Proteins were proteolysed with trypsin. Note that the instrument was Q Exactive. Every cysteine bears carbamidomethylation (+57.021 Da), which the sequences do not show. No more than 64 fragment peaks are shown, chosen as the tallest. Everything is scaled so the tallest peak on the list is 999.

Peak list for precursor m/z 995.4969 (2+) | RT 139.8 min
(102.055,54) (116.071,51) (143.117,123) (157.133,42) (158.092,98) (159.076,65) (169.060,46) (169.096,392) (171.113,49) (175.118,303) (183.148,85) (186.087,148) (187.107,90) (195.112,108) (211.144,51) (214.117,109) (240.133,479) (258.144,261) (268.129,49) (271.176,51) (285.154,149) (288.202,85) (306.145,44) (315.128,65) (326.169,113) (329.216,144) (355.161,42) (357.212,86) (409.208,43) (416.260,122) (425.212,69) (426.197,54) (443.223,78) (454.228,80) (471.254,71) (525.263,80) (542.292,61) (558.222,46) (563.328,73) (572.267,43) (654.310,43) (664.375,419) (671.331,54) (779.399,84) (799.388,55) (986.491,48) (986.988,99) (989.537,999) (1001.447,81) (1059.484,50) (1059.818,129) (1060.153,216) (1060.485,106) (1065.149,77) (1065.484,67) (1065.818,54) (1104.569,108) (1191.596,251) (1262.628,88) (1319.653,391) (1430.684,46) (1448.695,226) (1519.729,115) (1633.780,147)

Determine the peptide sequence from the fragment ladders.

Neutral precursor mass: 1988.979 Da, from m/z 995.4969 at charge 2+.

y ions, from the C-terminus, starting at water plus a proton (19.018):
y1 175.118: +156.100 = R
y2 288.202: +113.084 = L/I
y(n) 416.260: +128.058 = a gap that could be Q, or A + G
y(n) 563.328: +147.068 = F
y(n) 664.375: +101.047 = T
y(n) 779.399: +115.024 = D
y(n) 989.537: +210.138 = a gap that could be L/I + P
y(n) 1104.569: +115.032 = D
y(n) 1191.596: +87.027 = S
y(n) 1262.628: +71.032 = A
y(n) 1319.653: +57.025 = G
y(n) 1448.695: +129.042 = E
y(n) 1519.729: +71.034 = A
y(n) 1633.780: +114.051 = N
From the final y ion to the whole peptide (MH+): 356.21 = a gap of unknown composition

The b ions, taken from the N-terminus, build up from a proton (1.007):
b2 187.107: +186.100 = a gap that could be S + V
b3 258.144: +71.037 = A
b4 357.212: +99.068 = V
b5 471.254: +114.042 = N
b6 542.292: +71.038 = A
b7 671.331: +129.039 = E
b(n) 799.388: +128.057 = a gap that could be Q, or A + G
b(n) 1001.447: +202.059 = a gap that could be A + M, or D + S

Partial sequence: <gap 186.100>AVNAEGASD<gap 210.138>DTF<gap 128.058>LR. L stands for leucine or isoleucine, which have the same mass.

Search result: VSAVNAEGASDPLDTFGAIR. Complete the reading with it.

Gap 186.100 -> VS (186.100)
Gap 210.138 -> PL (210.137)
Gap 128.058 -> GA (128.059)
Calculated mass 1988.980 Da; observed 1988.979 Da.

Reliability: near certain, 99%
Peak labels:
- y1, 175.118
- y2, 288.202
- y4, 416.260
- y5, 563.328
- y6, 664.375
- y7, 779.399
- y9, 989.537
- y10, 1104.569
- y11, 1191.596
- y12, 1262.628
- y13, 1319.653
- y14, 1448.695
- y15, 1519.729
- y16, 1633.780
- b2, 187.107
- b3, 258.144
- b4, 357.212
- b5, 471.254
- b6, 542.292
- b7, 671.331
- b9, 799.388
- b11, 1001.447
- y1-NH3, 158.092
- y2-NH3, 271.176
- y14-H2O, 1430.684
- b2-H2O, 169.096
- b3-H2O, 240.133
- b5-NH3, 454.228
- b6-NH3, 525.263
- b7-NH3, 654.310
- a4, 329.216
- precursor-H2O^2, 986.491
- precursor-NH3^2, 986.988
- internal AV-CO, 143.117
- internal SA, 159.076
- internal AV, 171.113
- internal PL-CO, 183.148
- internal NA, 186.087
- internal PL, 211.144
- internal VN, 214.117
- internal AVN, 285.154
- internal TFG, 306.145
- internal NAE, 315.128
- internal DPL, 326.169
- imm(E), 102.055